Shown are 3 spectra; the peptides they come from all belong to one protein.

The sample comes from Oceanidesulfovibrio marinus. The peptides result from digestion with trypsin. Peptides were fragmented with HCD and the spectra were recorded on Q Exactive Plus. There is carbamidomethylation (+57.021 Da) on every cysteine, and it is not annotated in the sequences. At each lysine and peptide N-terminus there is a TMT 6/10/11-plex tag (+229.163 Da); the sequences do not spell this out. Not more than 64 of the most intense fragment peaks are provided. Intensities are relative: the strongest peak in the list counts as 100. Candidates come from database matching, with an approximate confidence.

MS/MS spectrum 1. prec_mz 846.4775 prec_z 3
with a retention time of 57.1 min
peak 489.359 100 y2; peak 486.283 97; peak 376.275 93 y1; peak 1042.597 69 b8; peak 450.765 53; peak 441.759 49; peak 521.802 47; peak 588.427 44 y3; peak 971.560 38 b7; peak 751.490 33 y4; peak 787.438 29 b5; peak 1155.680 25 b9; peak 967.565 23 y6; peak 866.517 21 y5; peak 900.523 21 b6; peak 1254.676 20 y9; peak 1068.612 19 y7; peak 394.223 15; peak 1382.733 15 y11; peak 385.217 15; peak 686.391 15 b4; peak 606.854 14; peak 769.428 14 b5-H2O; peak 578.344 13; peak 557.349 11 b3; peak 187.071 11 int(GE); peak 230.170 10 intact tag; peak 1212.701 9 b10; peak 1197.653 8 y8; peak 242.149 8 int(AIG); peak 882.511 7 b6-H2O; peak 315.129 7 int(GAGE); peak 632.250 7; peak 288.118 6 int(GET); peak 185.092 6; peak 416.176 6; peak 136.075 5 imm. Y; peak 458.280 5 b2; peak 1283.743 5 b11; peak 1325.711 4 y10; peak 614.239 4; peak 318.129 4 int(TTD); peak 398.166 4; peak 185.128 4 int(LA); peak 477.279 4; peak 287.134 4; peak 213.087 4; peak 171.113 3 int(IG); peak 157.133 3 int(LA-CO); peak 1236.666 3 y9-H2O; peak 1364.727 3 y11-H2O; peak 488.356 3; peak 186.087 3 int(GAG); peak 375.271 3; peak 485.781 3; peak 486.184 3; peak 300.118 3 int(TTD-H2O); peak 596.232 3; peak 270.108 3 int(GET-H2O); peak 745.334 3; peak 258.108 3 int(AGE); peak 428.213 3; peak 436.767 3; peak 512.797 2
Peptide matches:
1) DLVETLAAIGAGETTDYVIK 99%

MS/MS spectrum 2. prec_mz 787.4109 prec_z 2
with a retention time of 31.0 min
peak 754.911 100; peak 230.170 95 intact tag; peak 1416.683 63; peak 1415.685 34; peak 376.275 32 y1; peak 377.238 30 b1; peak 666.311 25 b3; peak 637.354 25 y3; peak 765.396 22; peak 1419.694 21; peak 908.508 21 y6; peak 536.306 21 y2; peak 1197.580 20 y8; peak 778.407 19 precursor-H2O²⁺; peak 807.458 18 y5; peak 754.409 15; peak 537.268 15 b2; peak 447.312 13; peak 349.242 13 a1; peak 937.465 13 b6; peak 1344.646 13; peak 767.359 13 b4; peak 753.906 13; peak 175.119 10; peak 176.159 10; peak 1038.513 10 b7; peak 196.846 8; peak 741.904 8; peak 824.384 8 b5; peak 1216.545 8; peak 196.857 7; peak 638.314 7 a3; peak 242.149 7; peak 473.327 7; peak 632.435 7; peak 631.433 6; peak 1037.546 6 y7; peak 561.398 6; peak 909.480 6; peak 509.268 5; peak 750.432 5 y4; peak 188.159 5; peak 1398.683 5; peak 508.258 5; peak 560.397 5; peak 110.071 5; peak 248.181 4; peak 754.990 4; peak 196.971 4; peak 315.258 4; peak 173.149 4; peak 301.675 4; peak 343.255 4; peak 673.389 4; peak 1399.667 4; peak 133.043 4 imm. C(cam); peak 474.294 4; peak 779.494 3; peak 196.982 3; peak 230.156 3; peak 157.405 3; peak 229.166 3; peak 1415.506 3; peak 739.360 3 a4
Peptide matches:
1) FCETGLTCK 99%

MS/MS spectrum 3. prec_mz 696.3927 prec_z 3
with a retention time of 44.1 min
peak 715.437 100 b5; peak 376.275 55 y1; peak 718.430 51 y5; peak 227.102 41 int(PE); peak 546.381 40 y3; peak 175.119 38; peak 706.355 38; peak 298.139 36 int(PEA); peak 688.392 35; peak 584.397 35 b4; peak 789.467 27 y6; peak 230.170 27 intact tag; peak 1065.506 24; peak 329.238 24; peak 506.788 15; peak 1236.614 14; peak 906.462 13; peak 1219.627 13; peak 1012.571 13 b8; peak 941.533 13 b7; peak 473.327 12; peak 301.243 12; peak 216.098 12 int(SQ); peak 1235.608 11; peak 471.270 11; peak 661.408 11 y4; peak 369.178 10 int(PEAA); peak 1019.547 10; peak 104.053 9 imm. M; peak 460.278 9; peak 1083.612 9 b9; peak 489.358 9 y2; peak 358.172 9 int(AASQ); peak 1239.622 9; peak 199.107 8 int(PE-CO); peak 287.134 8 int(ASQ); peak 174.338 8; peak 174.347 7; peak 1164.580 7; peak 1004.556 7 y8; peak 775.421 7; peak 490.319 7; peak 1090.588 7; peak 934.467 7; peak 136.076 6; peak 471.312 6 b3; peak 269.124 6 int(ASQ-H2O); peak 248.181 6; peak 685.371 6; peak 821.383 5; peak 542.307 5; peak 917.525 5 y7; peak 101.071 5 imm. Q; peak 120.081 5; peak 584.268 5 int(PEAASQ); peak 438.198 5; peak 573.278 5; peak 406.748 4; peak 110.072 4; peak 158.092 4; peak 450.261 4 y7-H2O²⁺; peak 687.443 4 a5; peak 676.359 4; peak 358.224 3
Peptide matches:
1) AGLLMPEAASQAGDGLK 99%
Likely also present: VMLDSMLAER, 2+, precursor 697.37. Ions: 175.119 [y1], 460.278 [b2], 688.392 [b4], 706.355 [y6], 775.421 [b5], 821.383 [y7], 906.462 [b6], 934.467 [y8], 1019.547 [b7], 1065.506 [y9], 1090.588 [b8], 1219.627 [b9]

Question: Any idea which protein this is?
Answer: Carbon monoxide dehydrogenase (cooS, A0ABX6NDV2).

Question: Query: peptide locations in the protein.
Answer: FCETGLTCK (45-53), DLVETLAAIGAGETTDYVIK (103-122), AGLLMPEAASQAGDGLK (486-502).

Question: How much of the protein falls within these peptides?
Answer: Covered: 46 of 628 residues = 7%.